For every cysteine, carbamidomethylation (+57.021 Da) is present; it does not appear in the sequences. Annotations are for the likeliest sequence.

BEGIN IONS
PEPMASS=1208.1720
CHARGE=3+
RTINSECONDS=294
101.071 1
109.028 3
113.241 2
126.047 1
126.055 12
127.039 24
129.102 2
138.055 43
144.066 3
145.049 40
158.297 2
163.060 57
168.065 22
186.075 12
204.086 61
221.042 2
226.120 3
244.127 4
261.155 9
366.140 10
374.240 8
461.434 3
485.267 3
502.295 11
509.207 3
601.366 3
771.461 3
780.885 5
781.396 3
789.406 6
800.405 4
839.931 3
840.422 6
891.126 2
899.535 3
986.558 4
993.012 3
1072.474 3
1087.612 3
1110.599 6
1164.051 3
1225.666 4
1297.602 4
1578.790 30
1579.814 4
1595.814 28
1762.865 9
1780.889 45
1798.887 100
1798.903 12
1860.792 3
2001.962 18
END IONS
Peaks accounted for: 101.071 imm. Q, 129.102 y1-H2O, 138.055 HexNAc fragment, 144.066 HexNAc fragment, 168.065 HexNAc-2H2O, 186.075 HexNAc-H2O, 204.086 HexNAc, 244.127 y2-NH3, 261.155 y2, 366.140 HexHexNAc, 374.240 y3, 485.267 y4-NH3, 502.295 y4, 509.207 b5, 601.366 y5, 771.461 y7, 899.535 y9, 986.558 y10, 1087.612 y11, 1595.814 Y0, 1798.887 Y1, 2001.962 Y2
Candidate sequences:
  EAGN(+2026.69)HTSGAGLVQINK (prob. 0.90)
Modifications: an N-glycan of composition HexNAc2Hex10 on N4; Chemical formula: C142H236N24O84; Share of listed intensity explained: 54%; Precursor neutral mass: 3621.494 Da; Stretches of unproven order: E1-H5, G8-A9, G10-L11, N15-K16

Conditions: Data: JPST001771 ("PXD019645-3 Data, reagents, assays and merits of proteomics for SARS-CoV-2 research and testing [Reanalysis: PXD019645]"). The sample: material: cells. Proteolysis was carried out with trypsin. Source instrument: Orbitrap Fusion Lumos.